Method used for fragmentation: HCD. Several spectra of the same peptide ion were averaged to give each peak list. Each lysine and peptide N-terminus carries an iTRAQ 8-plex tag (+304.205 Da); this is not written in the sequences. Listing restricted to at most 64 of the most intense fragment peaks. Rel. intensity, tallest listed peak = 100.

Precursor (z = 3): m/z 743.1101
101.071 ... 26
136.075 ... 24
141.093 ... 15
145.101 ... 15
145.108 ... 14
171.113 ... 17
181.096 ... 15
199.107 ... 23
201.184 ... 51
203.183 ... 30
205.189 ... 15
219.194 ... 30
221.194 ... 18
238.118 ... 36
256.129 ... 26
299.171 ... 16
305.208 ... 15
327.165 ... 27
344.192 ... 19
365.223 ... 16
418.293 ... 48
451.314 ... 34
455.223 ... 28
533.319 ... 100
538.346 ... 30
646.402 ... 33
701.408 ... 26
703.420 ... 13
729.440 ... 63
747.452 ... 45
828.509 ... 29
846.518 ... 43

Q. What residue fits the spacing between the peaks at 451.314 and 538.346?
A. Taking the difference yields 87.032, in agreement with serine (S), residue mass 87.032.

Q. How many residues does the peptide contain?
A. The peptide has 15 residues.

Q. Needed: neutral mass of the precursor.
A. Multiplying (m/z − 1.00728) by 3 gives a neutral mass of 2226.308 Da.

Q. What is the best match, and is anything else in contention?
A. IDITVPTGAQIIYSK (0.99)

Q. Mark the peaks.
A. 451.314 y1; 538.346 y2; 701.408 y3; 418.293 b1; 533.319 b2; 646.402 b3; 747.452 b4; 846.518 b5; 729.440 b4-H2O; 828.509 b5-H2O; 171.113 internal-PT-CO; 181.096 internal-PT-H2O; 199.107 internal-PT; 238.118 internal-PTG-H2O; 256.129 internal-PTG; 327.165 internal-PTGA; 455.223 internal-PTGAQ; 101.071 imm Q; 136.075 imm Y; 305.208 cleaved tag